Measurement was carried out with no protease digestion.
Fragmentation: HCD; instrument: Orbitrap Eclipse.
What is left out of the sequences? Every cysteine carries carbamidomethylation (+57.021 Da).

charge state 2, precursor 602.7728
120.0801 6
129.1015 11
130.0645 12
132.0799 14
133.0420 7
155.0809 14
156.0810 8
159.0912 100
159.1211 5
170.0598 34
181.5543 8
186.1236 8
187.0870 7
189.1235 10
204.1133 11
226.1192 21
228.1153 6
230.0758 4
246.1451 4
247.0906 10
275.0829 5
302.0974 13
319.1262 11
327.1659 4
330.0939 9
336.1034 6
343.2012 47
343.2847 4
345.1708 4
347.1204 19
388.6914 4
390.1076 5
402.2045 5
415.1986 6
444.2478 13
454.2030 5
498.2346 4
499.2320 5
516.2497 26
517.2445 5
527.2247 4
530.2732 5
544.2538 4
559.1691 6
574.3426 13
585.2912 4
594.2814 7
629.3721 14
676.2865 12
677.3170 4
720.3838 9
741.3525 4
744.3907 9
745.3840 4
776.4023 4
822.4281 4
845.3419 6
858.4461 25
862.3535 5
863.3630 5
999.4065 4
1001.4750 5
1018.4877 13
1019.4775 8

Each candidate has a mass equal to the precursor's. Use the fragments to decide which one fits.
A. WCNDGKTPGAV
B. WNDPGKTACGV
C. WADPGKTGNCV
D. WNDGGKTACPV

Option A: WCNDGKTPGAV. Matching the b and y ions to the spectrum gives 9 for A, 0 for B, 1 for C and 0 for D.

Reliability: 99%
Identified fragments: 189.1235 = y2, 246.1451 = y3, 343.2012 = y4, 444.2478 = y5, 629.3721 = y7, 744.3907 = y8, 858.4461 = y9, 1018.4877 = y10, 347.1204 = b2, 862.3535 = b7, 559.1691 = b4-NH3, 845.3419 = b7-NH3, 999.4065 = b9-NH3, 319.1262 = a2, 226.1192 = internal PGA, 327.1659 = internal TPGA, 390.1076 = internal CND, 415.1986 = internal NDGK, 133.0420 = C(cam) immonium, 159.0912 = W immonium, 863.3630 = b7 13C